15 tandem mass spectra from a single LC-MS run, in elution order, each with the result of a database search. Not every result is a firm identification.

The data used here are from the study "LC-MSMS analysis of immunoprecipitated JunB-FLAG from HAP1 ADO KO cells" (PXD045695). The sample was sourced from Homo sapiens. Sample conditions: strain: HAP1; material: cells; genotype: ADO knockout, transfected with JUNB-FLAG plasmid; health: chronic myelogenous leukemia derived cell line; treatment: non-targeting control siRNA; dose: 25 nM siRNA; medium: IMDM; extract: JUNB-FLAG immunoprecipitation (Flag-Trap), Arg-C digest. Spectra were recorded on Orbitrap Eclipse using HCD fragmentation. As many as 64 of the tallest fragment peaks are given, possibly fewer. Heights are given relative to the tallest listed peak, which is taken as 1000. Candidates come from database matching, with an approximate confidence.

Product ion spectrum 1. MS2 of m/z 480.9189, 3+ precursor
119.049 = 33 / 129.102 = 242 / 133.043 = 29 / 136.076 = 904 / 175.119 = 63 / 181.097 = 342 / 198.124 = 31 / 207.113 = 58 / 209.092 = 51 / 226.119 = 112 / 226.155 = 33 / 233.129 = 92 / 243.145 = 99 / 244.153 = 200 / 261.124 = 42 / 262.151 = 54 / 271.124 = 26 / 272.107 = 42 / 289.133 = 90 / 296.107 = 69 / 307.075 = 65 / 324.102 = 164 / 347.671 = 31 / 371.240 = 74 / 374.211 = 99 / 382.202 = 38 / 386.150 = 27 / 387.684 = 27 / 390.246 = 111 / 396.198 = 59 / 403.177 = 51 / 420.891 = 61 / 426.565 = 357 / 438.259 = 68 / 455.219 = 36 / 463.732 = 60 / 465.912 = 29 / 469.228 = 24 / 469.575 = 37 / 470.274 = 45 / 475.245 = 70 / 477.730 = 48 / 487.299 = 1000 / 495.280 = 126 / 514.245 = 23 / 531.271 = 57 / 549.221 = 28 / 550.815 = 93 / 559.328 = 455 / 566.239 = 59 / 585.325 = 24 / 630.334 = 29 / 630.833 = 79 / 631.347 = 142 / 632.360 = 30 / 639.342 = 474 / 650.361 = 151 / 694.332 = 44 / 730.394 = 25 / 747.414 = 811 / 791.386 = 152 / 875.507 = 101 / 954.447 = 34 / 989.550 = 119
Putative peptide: YC(+57.02)KNKPYPKSR
Probability correct: 0.99
Share of listed intensity explained: 81%
Annotated peaks:
133.04 imm(C(cam))
136.08 imm(Y)
175.12 y1
226.16 int(KP)
233.13 int(PY-CO)
243.15 int(KN)
244.15 y4^2
261.12 int(PY)
262.15 y2
289.13 int(C(+57.02)K)
296.11 a2
324.10 b2
347.67 b5^2
371.24 int(KNK)
374.21 y6^2
387.68 b6-NH3^2
390.25 y3
396.20 b6^2
403.18 int(C(+57.02)KN)
426.57 y10^3
438.26 y7^2
470.27 y4-NH3
475.25 prec-NH3^3
477.73 b7^2
487.30 y4
495.28 y8^2
531.27 int(C(+57.02)KNK)
550.82 y9-NH3^2
559.33 y9^2
566.24 b4
630.33 y10-H2O^2
630.83 y10-NH3^2
639.34 y10^2
650.36 y5
694.33 b5
730.39 y6-NH3
747.41 y6
791.39 b6
875.51 y7
954.45 b7
989.55 y8

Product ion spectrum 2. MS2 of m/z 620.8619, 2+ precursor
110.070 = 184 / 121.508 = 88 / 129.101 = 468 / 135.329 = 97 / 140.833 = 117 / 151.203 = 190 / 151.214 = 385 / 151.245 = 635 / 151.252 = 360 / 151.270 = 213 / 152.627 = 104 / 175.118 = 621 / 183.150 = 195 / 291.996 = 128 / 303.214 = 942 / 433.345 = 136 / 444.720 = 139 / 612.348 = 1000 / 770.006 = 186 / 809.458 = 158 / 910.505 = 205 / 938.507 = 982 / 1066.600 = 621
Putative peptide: KLRTFYEKR
Probability correct: 0.90
Share of listed intensity explained: 56%
Protein match: Small ribosomal subunit protein eS6 (RPS6, P62753)
Protein positions: 23-31
Annotated peaks:
175.12 y1
303.21 y2
612.35 prec-NH3^2
809.46 b6
910.51 a7
938.51 b7
1066.60 b8

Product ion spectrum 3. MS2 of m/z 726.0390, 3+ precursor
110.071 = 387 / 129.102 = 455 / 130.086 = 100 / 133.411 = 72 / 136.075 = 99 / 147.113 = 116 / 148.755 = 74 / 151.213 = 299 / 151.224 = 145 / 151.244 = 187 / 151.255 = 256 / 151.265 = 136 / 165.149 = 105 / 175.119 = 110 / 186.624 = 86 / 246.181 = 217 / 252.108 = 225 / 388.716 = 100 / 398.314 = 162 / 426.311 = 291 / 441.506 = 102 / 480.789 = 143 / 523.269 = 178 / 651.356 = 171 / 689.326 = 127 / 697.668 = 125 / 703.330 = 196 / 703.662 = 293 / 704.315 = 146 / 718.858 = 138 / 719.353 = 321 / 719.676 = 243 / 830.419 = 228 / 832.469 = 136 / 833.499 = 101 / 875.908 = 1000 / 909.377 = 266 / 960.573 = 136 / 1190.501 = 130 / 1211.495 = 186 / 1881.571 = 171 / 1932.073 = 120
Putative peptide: KALIPVSQKSSQAEAC(+57.02)SESR
Probability correct: 0.60
Annotated peaks:
175.12 y1
398.31 a4
426.31 b4
875.91 y16^2
909.38 y8
1211.50 y11

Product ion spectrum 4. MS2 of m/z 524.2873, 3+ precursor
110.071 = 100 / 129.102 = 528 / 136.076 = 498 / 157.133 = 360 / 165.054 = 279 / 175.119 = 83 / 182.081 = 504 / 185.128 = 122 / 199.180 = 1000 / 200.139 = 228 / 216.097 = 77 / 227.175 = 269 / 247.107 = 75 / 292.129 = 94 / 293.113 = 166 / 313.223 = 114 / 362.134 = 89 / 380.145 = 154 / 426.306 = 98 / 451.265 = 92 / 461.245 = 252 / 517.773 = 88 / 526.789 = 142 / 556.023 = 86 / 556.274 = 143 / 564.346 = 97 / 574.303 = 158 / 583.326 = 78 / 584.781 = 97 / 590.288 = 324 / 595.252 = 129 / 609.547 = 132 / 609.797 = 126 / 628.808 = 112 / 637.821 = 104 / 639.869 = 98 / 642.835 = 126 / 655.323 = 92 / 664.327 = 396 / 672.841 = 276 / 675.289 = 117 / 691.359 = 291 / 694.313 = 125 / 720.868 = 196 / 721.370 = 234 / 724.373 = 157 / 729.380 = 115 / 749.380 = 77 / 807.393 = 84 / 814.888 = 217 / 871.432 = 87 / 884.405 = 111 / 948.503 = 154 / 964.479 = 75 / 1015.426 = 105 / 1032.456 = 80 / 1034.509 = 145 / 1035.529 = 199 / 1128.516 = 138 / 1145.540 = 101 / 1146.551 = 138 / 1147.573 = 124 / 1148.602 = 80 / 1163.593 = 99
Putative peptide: IIAKLQSKEYSQY
Probability correct: 0.90
Share of listed intensity explained: 43%
Protein match: ATP-dependent RNA helicase DHX15 (DHX15, O43143)
Protein positions: 783-795
Annotated peaks:
136.08 imm(Y)
182.08 y1
199.18 a2
227.18 b2
292.13 y2-H2O
293.11 y2-NH3
313.22 int(IAK)
380.15 y3-NH3
426.31 b4
628.81 y10-NH3^2
664.33 y11-NH3^2
672.84 y11^2
720.87 y12-NH3^2
721.37 y12-NH3^2 isotope
729.38 y12^2
1015.43 y8-NH3
1032.46 y8
1128.52 y9-NH3
1145.54 y9
1146.55 y9 isotope
Probable second peptide in the scan: HGKYMAC(+57.02)C(+57.02)LLYR, charge 3, m/z 524.58; its peaks: y1 175.12, y3 451.27, y4 564.35, y5 724.37, y6 884.41

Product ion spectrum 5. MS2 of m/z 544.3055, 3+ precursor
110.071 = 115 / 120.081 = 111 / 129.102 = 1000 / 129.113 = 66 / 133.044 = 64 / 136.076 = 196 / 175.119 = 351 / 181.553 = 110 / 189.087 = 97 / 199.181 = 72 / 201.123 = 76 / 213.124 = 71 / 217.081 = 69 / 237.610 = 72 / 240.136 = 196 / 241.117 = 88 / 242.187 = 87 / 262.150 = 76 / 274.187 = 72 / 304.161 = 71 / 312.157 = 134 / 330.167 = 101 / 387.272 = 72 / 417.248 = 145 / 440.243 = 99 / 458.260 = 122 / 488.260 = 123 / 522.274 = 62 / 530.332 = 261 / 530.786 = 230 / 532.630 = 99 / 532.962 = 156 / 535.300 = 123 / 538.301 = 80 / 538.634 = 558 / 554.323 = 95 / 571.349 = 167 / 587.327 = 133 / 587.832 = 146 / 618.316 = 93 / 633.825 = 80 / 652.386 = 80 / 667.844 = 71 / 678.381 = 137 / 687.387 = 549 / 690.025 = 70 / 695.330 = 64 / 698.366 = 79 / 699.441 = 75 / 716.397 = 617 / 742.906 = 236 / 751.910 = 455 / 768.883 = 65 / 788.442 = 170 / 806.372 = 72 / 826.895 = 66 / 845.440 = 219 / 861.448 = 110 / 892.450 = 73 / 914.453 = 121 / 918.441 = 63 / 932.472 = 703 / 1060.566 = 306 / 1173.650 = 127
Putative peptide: KESIIKSEGELLER
Probability correct: 0.99
Share of listed intensity explained: 65%
Protein match: SH3 and PX domain-containing protein 2B (SH3PXD2B, A1X283)
Protein positions: 526-539
Annotated peaks:
129.11 imm(R)
175.12 y1
189.09 int(ES-CO)
201.12 int(SI)
217.08 int(ES)
240.14 b2-H2O
241.12 b2-NH3
242.19 int(IK)
304.16 y2
312.16 int(ESI-H2O)
330.17 int(ESI)
417.25 y3
458.26 b4
522.27 y9-NH3^2
530.33 y4
530.79 y9^2
538.30 prec-H2O^3
538.63 prec-NH3^3
554.32 b5-NH3
571.35 b5
587.33 y10^2
587.83 y10^2 isotope
678.38 y12-H2O^2
687.39 y12^2
699.44 b6
716.40 y6
742.91 y13-H2O^2
751.91 y13^2
845.44 y7
914.45 y8-H2O
932.47 y8
1060.57 y9
1173.65 y10

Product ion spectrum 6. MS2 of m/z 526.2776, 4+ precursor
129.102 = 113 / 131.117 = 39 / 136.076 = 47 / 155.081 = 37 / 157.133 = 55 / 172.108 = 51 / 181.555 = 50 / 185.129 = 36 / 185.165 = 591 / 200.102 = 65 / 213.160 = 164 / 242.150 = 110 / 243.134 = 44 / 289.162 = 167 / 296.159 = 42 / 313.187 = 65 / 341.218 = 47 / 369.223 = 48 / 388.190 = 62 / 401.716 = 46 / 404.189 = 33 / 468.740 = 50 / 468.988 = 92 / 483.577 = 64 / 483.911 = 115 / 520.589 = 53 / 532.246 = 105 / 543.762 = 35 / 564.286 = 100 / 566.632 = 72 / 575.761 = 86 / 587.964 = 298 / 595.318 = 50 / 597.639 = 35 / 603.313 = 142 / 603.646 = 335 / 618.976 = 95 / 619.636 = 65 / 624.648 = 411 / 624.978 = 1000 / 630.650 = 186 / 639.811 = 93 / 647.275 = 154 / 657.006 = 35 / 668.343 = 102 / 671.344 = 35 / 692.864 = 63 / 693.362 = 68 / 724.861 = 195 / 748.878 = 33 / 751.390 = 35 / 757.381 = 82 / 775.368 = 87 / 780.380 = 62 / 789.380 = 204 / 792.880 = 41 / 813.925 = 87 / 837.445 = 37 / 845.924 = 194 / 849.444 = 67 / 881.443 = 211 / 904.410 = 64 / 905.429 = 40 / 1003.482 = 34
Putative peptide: VLQALEGLKM(+15.99)VEKDQDGGR
Probability correct: 0.99
Share of listed intensity explained: 56%
Protein match: Small ribosomal subunit protein eS19 (RPS19, P39019)
Protein positions: 103-121
Annotated peaks:
157.13 int(AL-CO)
172.11 int(QA-CO)
185.13 int(AL)
185.17 a2
200.10 int(QA)
213.16 b2
242.15 int(LQ)
243.13 int(LE)
289.16 y3
313.19 int(LQA)
341.22 b3
388.19 y7^2
404.19 y4
483.58 y13^3
532.25 y5
543.76 y10-CH4SO^2
564.29 y15^3
575.76 y10^2
587.96 y16^3
630.65 y17^3
639.81 y11^2
647.28 y6
668.34 y18^3
692.86 y13-CH4SO^2
693.36 y13-CH4SO^2 isotope
724.86 y13^2
757.38 y14-CH4SO^2
775.37 y7
780.38 y14-H2O^2
789.38 y14^2
813.93 y15-CH4SO^2
845.92 y15^2
849.44 y16-CH4SO^2
881.44 y16^2
904.41 y8
1003.48 y9

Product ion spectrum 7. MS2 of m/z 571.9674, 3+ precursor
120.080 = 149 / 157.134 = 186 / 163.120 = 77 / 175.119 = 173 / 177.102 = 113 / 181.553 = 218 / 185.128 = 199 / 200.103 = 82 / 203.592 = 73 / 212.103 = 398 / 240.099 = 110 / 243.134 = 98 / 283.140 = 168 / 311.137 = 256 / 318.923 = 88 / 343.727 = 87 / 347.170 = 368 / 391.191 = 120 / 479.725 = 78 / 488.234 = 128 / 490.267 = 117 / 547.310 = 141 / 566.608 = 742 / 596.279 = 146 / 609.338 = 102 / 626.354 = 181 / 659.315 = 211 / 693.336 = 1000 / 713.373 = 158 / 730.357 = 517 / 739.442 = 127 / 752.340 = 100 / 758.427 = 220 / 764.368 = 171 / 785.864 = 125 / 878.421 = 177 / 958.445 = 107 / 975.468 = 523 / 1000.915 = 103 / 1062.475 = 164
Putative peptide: ALLEAGALPNAPNSYGR
Probability correct: 0.99
Share of listed intensity explained: 52%
Protein match: Cyclin-dependent kinase inhibitor 2A (CDKN2A, P42771)
Protein positions: 30-46
Annotated peaks:
157.13 a2
175.12 y1
185.13 b2
200.10 int(AGA)
212.10 int(PN)
243.13 int(LE)
283.14 int(PNA)
347.17 y6^2
479.73 y9-NH3^2
488.23 y9^2
596.28 y5
626.35 b7
693.34 y6
739.44 b8
764.37 y7
878.42 y8
958.45 y9-NH3
975.47 y9

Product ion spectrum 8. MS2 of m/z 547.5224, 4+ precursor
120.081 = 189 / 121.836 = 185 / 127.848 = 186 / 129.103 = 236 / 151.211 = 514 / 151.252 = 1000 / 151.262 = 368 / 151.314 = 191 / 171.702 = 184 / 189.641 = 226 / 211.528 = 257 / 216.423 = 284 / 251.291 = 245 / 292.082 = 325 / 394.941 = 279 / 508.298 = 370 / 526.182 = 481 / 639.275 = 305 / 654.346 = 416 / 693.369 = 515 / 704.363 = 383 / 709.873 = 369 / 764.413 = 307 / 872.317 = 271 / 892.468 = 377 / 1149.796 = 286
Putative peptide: MC(+57.02)YAIIQAESKQAGQSVFR
Probability correct: 0.90
Share of listed intensity explained: 42%
Protein match: MIF4G domain-containing protein (MIF4GD, A9UHW6)
Protein positions: 58-76
Annotated peaks:
120.08 imm(F)
292.08 b2
508.30 y4
526.18 b4
639.28 b5
654.35 y12^2
693.37 y6
709.87 y13-NH3^2
764.41 y7
892.47 y8

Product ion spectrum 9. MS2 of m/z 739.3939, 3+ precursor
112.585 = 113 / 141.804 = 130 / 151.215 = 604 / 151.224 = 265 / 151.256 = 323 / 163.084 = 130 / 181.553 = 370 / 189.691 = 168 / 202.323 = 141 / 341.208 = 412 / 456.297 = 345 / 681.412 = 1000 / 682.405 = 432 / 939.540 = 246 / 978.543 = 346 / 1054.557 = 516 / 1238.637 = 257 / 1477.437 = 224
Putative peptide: ERLAALGLDDPSPAEPGAPALR
Probability correct: 0.60
Annotated peaks:
341.21 y7^2
456.30 y4
681.41 y7
939.54 b9
978.54 y10
1054.56 b10
1238.64 b12

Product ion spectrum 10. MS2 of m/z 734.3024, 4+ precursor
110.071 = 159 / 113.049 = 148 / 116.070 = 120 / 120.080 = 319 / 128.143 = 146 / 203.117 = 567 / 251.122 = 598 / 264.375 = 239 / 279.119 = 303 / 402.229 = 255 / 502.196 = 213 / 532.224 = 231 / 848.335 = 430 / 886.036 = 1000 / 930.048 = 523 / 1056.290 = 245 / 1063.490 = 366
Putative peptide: FMIC(+57.02)C(+57.02)DRC(+57.02)EEWFHGDC(+57.02)VGISEAR
Probability correct: 0.60
Annotated peaks:
110.07 imm(H)
120.08 imm(F)
251.12 a2
279.12 b2
848.34 y20^3
886.04 y21^3
1063.49 y10

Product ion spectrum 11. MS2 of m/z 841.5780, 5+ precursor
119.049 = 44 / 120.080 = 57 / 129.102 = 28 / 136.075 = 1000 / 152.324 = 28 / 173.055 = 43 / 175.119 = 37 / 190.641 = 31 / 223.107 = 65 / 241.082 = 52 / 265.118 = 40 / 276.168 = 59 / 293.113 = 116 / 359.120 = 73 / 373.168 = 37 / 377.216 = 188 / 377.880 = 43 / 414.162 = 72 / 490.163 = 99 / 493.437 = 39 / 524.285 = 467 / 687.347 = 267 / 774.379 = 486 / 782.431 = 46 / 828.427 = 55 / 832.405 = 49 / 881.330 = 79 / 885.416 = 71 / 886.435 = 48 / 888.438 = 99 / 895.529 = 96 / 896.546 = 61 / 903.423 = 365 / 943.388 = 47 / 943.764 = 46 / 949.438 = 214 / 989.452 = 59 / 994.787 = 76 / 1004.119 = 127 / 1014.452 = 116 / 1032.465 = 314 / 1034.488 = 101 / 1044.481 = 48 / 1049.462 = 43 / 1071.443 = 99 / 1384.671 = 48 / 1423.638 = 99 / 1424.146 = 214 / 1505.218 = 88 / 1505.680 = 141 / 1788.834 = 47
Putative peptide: GDADMYDLPKKEDALLYQSKGYNDDYYEESYFTTR
Probability correct: 0.90
Share of listed intensity explained: 72%
Protein match: Emerin (EMD, P50402)
Protein positions: 69-103
Annotated peaks:
120.08 imm(F)
136.08 imm(Y)
173.06 b2
175.12 y1
265.12 int(YE-CO)
276.17 y2
293.11 int(YE)
359.12 b4
377.22 y3
490.16 b5
524.29 y4
687.35 y5
774.38 y6
881.33 b8
885.42 y7-H2O
888.44 b16^2
903.42 y7
949.44 b25^3
1014.45 y8-H2O
1032.47 y8
1423.64 b25^2
1424.15 b25^2 isotope

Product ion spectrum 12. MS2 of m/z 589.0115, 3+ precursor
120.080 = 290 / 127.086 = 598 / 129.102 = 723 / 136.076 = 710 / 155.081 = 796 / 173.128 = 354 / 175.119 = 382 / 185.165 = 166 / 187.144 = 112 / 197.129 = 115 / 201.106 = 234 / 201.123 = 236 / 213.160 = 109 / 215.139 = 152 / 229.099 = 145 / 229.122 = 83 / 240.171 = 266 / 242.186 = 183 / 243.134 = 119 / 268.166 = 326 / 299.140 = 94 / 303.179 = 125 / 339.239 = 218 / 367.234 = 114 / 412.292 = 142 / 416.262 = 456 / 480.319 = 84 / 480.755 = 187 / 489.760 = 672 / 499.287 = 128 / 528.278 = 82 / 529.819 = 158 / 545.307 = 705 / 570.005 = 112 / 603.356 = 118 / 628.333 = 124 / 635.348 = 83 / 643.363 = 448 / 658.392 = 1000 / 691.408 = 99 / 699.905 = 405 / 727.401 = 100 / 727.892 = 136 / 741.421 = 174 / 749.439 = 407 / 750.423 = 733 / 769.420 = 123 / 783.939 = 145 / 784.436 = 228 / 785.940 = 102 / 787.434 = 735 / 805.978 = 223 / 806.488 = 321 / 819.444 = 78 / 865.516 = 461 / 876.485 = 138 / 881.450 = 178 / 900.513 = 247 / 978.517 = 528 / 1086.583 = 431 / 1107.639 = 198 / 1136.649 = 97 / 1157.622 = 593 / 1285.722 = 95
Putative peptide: GPIVLKAGEIELELQR
Probability correct: 0.99
Share of listed intensity explained: 58%
Protein match: Alanine aminotransferase 2 (GPT2, Q8TD30)
Protein positions: 66-81
Annotated peaks:
127.09 a2
155.08 b2
175.12 y1
185.17 int(IV-CO)
213.16 int(IV)
215.14 int(EI-CO)
240.17 a3
242.19 int(LK)
243.13 int(EI)
268.17 b3
303.18 y2
339.24 a4
367.23 b4
412.29 int(VLKA)
416.26 y3
480.32 b5
528.28 y4-NH3
545.31 y4
570.01 y15^3
643.36 y11^2
658.39 y5
699.91 y12^2
749.44 y13^2
769.42 y6-H2O
787.43 y6
805.98 y14^2
865.52 b9
900.51 y7
1086.58 y9
1107.64 b11
1157.62 y10
1285.72 y11

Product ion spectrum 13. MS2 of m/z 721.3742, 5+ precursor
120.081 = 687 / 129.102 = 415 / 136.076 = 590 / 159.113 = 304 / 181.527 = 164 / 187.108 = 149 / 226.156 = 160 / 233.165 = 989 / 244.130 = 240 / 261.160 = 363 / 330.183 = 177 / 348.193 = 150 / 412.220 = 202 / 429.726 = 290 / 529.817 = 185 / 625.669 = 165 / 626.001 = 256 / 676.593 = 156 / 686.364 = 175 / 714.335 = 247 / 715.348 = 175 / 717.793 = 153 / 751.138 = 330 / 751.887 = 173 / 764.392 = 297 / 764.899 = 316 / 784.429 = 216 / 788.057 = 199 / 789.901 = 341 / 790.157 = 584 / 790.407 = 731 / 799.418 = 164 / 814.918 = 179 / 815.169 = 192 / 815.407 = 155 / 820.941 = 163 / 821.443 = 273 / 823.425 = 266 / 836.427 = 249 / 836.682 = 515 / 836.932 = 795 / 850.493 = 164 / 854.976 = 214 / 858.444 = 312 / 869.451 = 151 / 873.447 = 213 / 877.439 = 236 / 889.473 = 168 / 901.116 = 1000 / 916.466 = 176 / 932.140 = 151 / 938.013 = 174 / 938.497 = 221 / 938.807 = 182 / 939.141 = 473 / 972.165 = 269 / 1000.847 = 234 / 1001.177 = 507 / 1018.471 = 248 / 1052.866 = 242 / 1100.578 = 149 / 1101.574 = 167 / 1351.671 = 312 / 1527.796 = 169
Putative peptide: IFSVGVSVLPKDC(+57.02)PDNPHIWLQLEGPKENASR
Probability correct: 0.90
Share of listed intensity explained: 46%
Protein match: Protein KHNYN (KHNYN, O15037)
Protein positions: 34-65
Annotated peaks:
120.08 imm(F)
233.17 a2
244.13 int(SVG)
261.16 b2
330.18 b3-H2O
348.19 b3
412.22 int(EGPK)
429.73 y8^2
625.67 y16^3
626.00 y16^3 isotope
686.36 y6-H2O
764.39 y13^2
764.90 y13^2 isotope
820.94 y14^2
821.44 y14^2 isotope
858.44 y8
889.47 y15^2
901.12 y23^3
938.01 y16^2
938.81 y24^3
939.14 y24^3 isotope
1000.85 y26^3
1001.18 y26^3 isotope
1052.87 b28^3
1100.58 y10
1101.57 y10 isotope
1527.80 y13

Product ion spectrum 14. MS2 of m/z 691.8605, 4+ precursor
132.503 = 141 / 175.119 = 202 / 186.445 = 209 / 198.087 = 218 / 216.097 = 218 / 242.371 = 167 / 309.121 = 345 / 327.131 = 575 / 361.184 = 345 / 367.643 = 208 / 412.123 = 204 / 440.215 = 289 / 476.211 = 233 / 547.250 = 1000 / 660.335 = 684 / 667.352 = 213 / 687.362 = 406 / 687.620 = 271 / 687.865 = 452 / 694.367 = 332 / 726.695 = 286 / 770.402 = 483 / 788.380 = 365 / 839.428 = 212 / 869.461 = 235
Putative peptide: QSQLIDTLQHQVKSLEQQLADADR
Probability correct: 0.90
Share of listed intensity explained: 66%
Protein match: Uveal autoantigen with coiled-coil domains and ankyrin repeats (UACA, Q9BZF9)
Protein positions: 1352-1375
Annotated peaks:
175.12 y1
198.09 b2-H2O
216.10 b2
327.13 b3-NH3
361.18 y3
440.22 b4-NH3
476.21 y4
547.25 y5
660.34 y6
667.35 b6-H2O
687.36 y12^2
687.87 b12-NH3^2
788.38 y7
869.46 y15^2

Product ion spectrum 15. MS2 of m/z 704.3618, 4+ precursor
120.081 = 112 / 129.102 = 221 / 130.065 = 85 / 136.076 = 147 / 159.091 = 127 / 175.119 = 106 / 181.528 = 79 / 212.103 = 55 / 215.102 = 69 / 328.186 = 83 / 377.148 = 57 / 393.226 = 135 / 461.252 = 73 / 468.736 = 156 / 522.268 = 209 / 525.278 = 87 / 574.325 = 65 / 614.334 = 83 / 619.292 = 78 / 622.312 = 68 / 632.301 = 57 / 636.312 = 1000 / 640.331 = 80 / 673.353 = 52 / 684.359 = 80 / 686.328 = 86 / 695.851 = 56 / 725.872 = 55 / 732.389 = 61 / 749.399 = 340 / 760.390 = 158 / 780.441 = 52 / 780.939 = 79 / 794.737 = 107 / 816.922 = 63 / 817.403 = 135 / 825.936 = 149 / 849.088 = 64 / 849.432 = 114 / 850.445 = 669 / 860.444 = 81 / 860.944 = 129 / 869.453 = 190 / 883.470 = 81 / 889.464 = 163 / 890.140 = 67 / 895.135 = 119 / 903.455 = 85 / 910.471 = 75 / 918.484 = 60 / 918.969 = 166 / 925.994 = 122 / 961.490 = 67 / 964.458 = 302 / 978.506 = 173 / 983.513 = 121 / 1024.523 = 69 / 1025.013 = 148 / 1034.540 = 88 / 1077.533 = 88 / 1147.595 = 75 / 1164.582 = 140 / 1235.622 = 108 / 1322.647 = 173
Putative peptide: MGSDLKQGFISSLKSAWQTLNEFAR
Probability correct: 0.99
Share of listed intensity explained: 66%
Protein match: SEC23-interacting protein (SEC23IP, Q9Y6Y8)
Protein positions: 866-890
Annotated peaks:
120.08 imm(F)
159.09 imm(W)
175.12 y1
393.23 y3
461.25 int(KQGF)
522.27 y4
619.29 y5-NH3
632.30 b6
636.31 y5
725.87 y12^2
749.40 y6
816.92 b16-H2O^2
817.40 b8
825.94 b16^2
850.45 y7
860.44 y15-H2O^2
860.94 y15-NH3^2
869.45 y15^2
895.14 y24^3
910.47 b17-NH3^2
918.97 b17^2
925.99 y16^2
961.49 y8-NH3
964.46 b9
978.51 y8
1024.52 b19-H2O^2
1025.01 b19-NH3^2
1077.53 b10
1147.60 y20-NH3^2
1164.58 b11
1235.62 y10
1322.65 y11